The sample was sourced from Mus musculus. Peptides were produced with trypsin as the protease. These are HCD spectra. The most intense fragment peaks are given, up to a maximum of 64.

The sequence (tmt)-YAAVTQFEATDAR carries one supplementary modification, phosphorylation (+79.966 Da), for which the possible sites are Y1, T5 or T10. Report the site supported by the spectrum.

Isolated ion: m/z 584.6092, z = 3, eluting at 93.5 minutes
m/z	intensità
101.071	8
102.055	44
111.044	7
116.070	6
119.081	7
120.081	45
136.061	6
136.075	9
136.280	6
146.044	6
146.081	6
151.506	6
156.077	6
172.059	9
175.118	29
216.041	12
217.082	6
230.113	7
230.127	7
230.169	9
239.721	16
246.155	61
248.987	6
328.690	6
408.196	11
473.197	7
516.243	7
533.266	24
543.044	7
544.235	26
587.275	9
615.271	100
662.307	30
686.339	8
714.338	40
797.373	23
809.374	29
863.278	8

There is a fit between b2 at 544.235, b3 at 615.271 and b4 at 714.338 and Y1, and none between b2 at 544.235, b3 at 615.271 and b4 at 714.338 and T5. Looking at b3 at 615.271, y6 at 662.307 and b4 at 714.338, the match is with Y1, not with T10. Result: site Y1, (tmt)-Y(ph)AAVTQFEATDAR.

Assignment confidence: 99%
Fragment matches:
615.271  b3
246.155  y2
120.081  imm F
102.055  imm E
714.338  b4
662.307  y6
809.374  y7
175.118  y1
544.235  b2
533.266  y5
797.373  b5-H2O
216.041  imm Y(ph)
587.275  a3
136.075  imm Y
230.169  cleaved tag
101.071  imm Q
686.339  a4
516.243  a2
230.113  internal-TQ
473.197  b1
217.082  internal-TD